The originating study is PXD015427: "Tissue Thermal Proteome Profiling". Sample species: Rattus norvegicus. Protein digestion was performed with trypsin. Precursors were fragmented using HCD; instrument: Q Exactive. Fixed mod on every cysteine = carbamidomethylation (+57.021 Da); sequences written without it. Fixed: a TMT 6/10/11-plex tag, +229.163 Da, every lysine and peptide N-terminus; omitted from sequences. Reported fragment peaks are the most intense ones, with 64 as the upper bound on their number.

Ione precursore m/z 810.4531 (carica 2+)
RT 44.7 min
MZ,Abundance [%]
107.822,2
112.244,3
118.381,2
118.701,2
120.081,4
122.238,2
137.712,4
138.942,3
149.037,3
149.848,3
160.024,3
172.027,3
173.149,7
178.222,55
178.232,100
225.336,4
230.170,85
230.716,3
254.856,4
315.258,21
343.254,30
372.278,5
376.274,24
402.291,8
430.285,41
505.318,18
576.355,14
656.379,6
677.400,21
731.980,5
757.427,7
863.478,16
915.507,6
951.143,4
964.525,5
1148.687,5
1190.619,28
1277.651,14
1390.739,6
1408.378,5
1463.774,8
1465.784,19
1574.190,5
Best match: LSPETWTAEK (99%)
Molecular formula: C68[13C]8H120N14[15N]2O22
Calculated mass: 1618.8972 Da
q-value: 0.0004
Protein's organism: Rattus norvegicus
Neutral mass: 1618.892 Da
Fragment annotation: 376.274 [y1], 505.318 [y2], 576.355 [y3], 677.400 [y4], 863.478 [y5], 964.525 [y6], 1190.619 [y8], 1277.651 [y9], 343.254 [b1], 430.285 [b2], 656.379 [b4], 757.427 [b5], 315.258 [a1], 402.291 [a2], 230.170 [cleaved tag]